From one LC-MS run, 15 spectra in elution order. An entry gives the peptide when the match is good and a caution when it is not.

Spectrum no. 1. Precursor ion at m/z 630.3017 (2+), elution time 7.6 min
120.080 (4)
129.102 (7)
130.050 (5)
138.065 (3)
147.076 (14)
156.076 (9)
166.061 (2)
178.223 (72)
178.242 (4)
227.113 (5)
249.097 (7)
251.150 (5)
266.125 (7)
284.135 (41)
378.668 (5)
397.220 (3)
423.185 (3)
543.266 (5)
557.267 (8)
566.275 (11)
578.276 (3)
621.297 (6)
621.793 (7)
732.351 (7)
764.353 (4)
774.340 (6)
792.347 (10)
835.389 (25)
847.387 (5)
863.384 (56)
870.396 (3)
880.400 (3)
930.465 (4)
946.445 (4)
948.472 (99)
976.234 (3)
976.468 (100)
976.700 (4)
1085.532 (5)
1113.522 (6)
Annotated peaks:
130.050: y1-NH3
147.076: y1
227.113: b2-NH3
251.150: internal LH
266.125: y2-H2O
284.135: y2
397.220: y3
557.267: b11++
578.276: y11-NH3++
621.297: p-H2O++
621.793: p-NH3++
764.353: a8
774.340: b8-H2O
792.347: b8
835.389: a9
863.384: b9
870.396: y9-NH3
948.472: a10
976.468: b10
1085.532: a11
1113.522: b11
Match: SRETGSSSALHQ
Estimated confidence: medium

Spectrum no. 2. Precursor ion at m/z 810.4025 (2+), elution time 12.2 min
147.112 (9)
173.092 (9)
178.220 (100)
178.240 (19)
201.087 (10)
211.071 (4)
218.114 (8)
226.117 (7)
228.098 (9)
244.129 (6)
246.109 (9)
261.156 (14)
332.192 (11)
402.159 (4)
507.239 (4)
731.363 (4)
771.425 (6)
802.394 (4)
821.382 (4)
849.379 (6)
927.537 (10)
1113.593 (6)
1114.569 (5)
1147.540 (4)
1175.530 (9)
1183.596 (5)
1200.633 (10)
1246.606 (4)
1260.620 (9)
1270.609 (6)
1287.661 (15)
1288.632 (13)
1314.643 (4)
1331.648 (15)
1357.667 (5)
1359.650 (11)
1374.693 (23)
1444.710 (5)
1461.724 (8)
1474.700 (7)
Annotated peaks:
147.112: y1
218.114: a2
226.117: internal PQ
228.098: b2-H2O
244.129: y2-NH3
246.109: b2
261.156: y2
332.192: y3
402.159: b4-H2O
731.363: y14++
771.425: y7
849.379: b8
927.537: y8
1113.593: y10
1175.530: b11
1183.596: y11-NH3
1200.633: y11
1270.609: b12-H2O
1287.661: y12
1331.648: a13
1357.667: y13-NH3
1359.650: b13
1374.693: y13
1444.710: y14-NH3
1461.724: y14
Match: [Carbamidomethyl]-TSSSSADRPQTLANK
Estimated confidence: fairly high
Molecular formula: C64H110N22O27; Mass error: -0.4 ppm

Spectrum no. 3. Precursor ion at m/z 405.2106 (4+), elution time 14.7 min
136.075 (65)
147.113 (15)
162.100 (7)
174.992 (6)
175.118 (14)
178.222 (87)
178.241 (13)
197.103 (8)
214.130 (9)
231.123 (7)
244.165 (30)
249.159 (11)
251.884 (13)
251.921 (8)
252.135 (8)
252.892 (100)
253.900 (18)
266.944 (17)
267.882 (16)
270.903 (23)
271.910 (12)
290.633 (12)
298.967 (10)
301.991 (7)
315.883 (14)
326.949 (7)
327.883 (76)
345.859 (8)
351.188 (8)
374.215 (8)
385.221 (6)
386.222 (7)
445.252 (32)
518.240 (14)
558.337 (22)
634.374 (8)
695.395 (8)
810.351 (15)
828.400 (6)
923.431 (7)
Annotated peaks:
175.118: y1
197.103: b2-NH3
214.130: b2
290.633: b5++
351.188: b3
374.215: y3
445.252: y4
558.337: y5
695.395: y6
810.351: b7
923.431: b8
Match: GRHNDTELHLAAQR
Estimated confidence: high
Molecular formula: C66H108N26O22; Mass error: +0.1 ppm

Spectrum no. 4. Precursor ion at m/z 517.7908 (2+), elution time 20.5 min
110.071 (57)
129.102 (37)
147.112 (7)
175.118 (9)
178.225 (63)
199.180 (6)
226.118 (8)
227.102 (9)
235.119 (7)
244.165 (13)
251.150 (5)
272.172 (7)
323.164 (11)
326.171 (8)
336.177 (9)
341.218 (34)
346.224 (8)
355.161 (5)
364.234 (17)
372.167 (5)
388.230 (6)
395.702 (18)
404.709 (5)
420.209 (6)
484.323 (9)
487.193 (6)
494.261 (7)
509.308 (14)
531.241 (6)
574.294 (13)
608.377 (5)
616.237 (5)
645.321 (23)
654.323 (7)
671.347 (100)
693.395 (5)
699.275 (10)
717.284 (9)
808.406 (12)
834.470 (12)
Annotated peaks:
110.071: H immonium
175.118: y1
199.180: a2
235.119: internal HP
251.150: internal IH
336.177: y6++
346.224: b3-H2O
364.234: b3
388.230: y3
395.702: y7-H2O++
404.709: y7++
574.294: y5
654.323: y6-NH3
671.347: y6
808.406: y7
Match: IIHPGEVNR
Estimated confidence: high
Molecular formula: C45H75N15O13; Mass error: +0.2 ppm

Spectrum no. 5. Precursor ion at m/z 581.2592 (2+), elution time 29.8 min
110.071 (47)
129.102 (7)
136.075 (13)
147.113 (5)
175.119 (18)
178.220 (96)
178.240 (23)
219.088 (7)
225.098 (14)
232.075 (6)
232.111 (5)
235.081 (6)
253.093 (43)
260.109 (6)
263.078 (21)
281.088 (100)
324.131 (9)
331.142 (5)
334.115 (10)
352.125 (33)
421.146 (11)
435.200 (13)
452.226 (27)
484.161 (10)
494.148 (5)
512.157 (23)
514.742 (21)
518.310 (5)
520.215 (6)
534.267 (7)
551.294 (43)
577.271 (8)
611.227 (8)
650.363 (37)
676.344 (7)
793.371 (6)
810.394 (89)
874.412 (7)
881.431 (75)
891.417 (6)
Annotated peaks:
110.071: H immonium
136.075: Y immonium
175.119: y1
232.075: internal AC[Carbamidomethyl]
253.093: a2
263.078: b2-H2O
281.088: b2
324.131: a3
331.142: internal AC[Carbamidomethyl]V
334.115: b3-H2O
352.125: b3
435.200: y4-NH3
452.226: y4
484.161: a4
494.148: b4-H2O
512.157: b4
534.267: y5-NH3
551.294: y5
611.227: b5
650.363: y6
793.371: y7-NH3
810.394: y7
881.431: y8
Match: [Formyl]-DHAC[Carbamidomethyl]VVGGYR
Estimated confidence: fairly high
Molecular formula: C48H72N16O16S; Mass error: +0.5 ppm

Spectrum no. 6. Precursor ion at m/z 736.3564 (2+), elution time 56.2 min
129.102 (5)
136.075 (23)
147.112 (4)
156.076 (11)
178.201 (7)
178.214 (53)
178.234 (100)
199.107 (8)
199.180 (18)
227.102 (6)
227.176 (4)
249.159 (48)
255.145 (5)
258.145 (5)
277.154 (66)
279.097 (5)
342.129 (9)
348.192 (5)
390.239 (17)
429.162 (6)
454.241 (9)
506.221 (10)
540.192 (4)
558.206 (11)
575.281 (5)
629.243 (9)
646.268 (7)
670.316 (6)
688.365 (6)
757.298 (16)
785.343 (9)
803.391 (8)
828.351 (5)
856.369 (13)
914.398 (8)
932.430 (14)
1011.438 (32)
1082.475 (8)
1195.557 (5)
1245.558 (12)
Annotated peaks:
136.075: Y immonium
156.076: y1
199.107: internal PE-CO
227.102: internal PE
249.159: a2
255.145: y2
277.154: b2
342.129: internal PED
348.192: internal YLA
390.239: b3
429.162: internal PEDS
454.241: y4
506.221: y9++
558.206: internal PEDSE
629.243: internal PEDSEA
670.316: y6
785.343: y7
1011.438: y9
1082.475: y10
1195.557: y11
Match: IYLAPEDSEAQVH
Estimated confidence: high
Molecular formula: C65H98N16O23; Mass error: -0.6 ppm

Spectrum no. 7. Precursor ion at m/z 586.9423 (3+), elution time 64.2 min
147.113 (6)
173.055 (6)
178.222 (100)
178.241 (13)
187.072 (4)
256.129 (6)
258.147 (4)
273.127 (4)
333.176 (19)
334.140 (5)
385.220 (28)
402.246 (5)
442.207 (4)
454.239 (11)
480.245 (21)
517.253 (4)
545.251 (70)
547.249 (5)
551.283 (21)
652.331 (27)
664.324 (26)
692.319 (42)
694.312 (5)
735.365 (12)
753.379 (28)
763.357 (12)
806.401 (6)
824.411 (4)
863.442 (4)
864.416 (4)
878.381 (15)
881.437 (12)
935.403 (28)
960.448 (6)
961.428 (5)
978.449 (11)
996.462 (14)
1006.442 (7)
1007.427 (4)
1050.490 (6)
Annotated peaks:
147.113: y1
173.055: internal DG
187.072: internal AD
258.147: y2-H2O
273.127: b4++
333.176: y3
334.140: internal FAD
385.220: b3
480.245: y4
517.253: a4
545.251: b4
551.283: y5
652.331: y6
664.324: a5
692.319: b5
735.365: y7-H2O
753.379: y7
763.357: b6
806.401: y8-H2O
824.411: y8
864.416: y9-NH3
878.381: b7
881.437: y9
935.403: b8
978.449: y10-H2O
996.462: y10
1006.442: b9
Match: RIDC[Carbamidomethyl]FADGATTAFGEK
Estimated confidence: high
Molecular formula: C75H115N21O26S; Mass error: +0.4 ppm

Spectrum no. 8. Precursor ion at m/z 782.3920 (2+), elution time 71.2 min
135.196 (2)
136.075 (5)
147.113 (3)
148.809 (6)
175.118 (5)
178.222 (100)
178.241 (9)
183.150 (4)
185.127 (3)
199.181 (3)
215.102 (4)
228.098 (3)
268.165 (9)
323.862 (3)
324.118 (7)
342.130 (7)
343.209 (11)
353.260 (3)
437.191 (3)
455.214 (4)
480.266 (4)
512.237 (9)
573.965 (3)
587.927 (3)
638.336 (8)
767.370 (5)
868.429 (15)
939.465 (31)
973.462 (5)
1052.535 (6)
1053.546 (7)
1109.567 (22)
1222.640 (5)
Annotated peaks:
175.118: y1
185.127: internal LA
268.165: internal PLG
324.118: b3-H2O
342.130: b3
343.209: y3
455.214: b4
480.266: y4
512.237: b5
638.336: y6
767.370: y7
868.429: y8
939.465: y9
1052.535: y10
1053.546: y10 iso1
1109.567: y11
1222.640: y12
Match: [Formyl]-ESPLGLATESAHPAR
Estimated confidence: low
Close rivals: ES[Formyl]PLGLATESAHPAR (very low)
Localization is not certain.

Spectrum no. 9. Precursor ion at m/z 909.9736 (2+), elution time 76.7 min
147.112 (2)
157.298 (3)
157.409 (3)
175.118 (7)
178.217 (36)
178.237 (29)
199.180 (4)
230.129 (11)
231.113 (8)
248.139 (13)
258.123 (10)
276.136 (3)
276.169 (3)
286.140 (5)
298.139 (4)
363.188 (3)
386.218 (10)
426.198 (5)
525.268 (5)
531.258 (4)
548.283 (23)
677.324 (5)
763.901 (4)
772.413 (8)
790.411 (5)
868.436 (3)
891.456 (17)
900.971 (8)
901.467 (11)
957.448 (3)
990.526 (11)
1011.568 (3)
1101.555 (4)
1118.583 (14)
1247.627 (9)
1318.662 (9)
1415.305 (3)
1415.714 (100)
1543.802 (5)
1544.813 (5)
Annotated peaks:
175.118: y1
248.139: a2
258.123: b2-H2O
276.136: b2
276.169: internal FK
298.139: internal PAE
386.218: b3-H2O
426.198: internal PAEQ
525.268: internal PAEQV
531.258: y4-NH3
548.283: y4
677.324: y5
763.901: y13-NH3++
772.413: y13++
790.411: y6
891.456: y7
900.971: p-H2O++
901.467: p-NH3++
990.526: y8
1101.555: y9-NH3
1118.583: y9
1247.627: y10
1318.662: y11
1415.714: y12
1543.802: y13
1544.813: y13 iso1
Match: QFKPAEQVTLEPFER
Estimated confidence: high
Molecular formula: C83H127N21O25; Mass error: +0.8 ppm

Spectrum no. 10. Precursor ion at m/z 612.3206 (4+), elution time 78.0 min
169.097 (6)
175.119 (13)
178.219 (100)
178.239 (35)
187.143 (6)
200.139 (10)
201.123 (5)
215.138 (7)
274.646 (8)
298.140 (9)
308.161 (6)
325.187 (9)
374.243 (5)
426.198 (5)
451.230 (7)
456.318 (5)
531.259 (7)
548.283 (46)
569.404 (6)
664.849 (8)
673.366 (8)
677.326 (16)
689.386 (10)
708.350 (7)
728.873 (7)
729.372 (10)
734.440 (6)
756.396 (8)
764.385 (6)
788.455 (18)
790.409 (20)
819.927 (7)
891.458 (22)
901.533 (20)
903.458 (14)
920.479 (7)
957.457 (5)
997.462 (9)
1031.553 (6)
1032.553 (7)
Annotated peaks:
175.119: y1
274.646: y4++
298.140: internal PAE
426.198: internal PAEQ
451.230: y3
531.259: y4-NH3
548.283: y4
664.849: b11++
677.326: y5
728.873: b12++
729.372: b12++ iso1
756.396: b6
790.409: y6
819.927: b14-H2O++
891.458: y7
903.458: b7
1031.553: b8
Match: KLQQEQ[Deamidated]FKPAEQVTLEPFER
Estimated confidence: very low
Close rivals: KLQQ[Deamidated]EQFKPAEQVTLEPFER (very low); KLQ[Deamidated]QEQFKPAEQVTLEPFER (very low)
Localization is not certain.

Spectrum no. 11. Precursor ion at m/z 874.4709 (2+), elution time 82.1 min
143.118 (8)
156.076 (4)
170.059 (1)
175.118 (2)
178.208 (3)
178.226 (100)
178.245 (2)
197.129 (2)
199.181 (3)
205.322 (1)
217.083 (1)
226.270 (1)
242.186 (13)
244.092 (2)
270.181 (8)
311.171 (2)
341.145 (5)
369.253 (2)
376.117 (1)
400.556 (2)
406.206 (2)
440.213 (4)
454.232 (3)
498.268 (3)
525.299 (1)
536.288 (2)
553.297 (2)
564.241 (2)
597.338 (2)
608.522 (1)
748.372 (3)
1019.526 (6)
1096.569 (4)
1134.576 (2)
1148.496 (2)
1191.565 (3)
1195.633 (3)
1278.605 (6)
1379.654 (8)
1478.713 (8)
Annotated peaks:
156.076: y1
197.129: b2
311.171: b3
440.213: b4
498.268: y4
525.299: a5
553.297: b5
597.338: y5
1096.569: y10
1134.576: b11-NH3
1195.633: y11
Match: VPNEIVGNQSLVTQLH
Estimated confidence: fairly high
Molecular formula: C76H126N22O25; Mass error: +0.5 ppm

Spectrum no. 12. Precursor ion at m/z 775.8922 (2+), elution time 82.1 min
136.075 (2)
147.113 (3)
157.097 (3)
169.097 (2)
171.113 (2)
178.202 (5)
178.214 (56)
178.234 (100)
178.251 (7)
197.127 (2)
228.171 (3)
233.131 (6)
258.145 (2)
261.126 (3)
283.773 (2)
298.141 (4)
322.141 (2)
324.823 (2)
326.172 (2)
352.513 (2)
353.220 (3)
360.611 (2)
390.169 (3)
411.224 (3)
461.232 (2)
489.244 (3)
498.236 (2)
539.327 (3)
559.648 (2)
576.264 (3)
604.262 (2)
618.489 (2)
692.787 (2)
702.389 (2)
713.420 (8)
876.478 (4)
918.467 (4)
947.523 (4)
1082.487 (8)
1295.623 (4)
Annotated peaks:
136.075: Y immonium
147.113: y1
197.127: b2-CH4SO
233.131: a2
261.126: b2
326.172: b3-CH4SO
390.169: b3
604.262: b5
713.420: y7
876.478: y8
947.523: y9
Match: M[Oxidation]LEDVAYPAEIVGK
Estimated confidence: medium

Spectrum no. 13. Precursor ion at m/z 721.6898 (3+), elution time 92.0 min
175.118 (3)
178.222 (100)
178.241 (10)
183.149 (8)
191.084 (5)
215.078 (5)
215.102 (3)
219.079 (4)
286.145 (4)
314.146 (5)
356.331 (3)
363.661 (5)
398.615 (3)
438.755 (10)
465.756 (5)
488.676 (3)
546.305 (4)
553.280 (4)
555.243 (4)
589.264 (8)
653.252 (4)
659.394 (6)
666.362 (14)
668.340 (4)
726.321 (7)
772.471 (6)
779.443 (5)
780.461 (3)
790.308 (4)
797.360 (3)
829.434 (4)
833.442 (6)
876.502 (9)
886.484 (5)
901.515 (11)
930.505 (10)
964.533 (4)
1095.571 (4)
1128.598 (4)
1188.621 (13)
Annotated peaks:
175.118: y1
546.305: b4
653.252: y5
659.394: b5
772.471: b6
790.308: y6
901.515: b7
1188.621: b10
Match: RFLEILEATDLAHSDEM[Oxidation]R picked at isotope +1
Estimated confidence: fairly high
Molecular formula: C92H148N26O32S

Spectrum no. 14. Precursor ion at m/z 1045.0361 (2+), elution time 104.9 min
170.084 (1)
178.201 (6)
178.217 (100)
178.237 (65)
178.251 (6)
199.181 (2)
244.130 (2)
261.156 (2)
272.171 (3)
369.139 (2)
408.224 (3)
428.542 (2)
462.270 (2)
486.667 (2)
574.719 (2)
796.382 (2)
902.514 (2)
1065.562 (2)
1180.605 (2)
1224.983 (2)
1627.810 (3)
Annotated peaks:
244.130: y2-NH3
261.156: y2
408.224: y3
462.270: b4
796.382: y7
1065.562: b9
Match: KGIYPTEIYNLSDSVFNK picked at isotope +1
Estimated confidence: fairly high
Close rivals: KGIYPTEIYN[Deamidated]LSDSVFNK (very low)
Deamidation and a 13C precursor both add about 1 Da.
Molecular formula: C96H146N22O30

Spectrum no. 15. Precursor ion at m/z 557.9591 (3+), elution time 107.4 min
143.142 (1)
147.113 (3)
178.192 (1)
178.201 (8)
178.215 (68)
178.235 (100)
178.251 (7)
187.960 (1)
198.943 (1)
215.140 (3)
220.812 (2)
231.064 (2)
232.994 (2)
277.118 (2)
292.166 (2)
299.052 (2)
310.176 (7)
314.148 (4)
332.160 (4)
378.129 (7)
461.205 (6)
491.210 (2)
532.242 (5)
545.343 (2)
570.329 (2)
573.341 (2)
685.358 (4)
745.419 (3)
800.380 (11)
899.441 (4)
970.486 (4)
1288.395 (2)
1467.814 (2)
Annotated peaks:
147.113: y1
292.166: y2-H2O
310.176: y2
545.343: a5
570.329: y4
573.341: b5
685.358: y5
800.380: y6
899.441: y7
970.486: y8
Match: KIPSFEAVDDFLYK
Estimated confidence: fairly high
Molecular formula: C80H118N16O23; Mass error: -0.1 ppm

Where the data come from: Organism of origin: Arabidopsis thaliana. The sample: strain: Col-0; method: IP-MS, 140 min gradient, Orbitrap. The protease here was trypsin. Fragmentation type: HCD.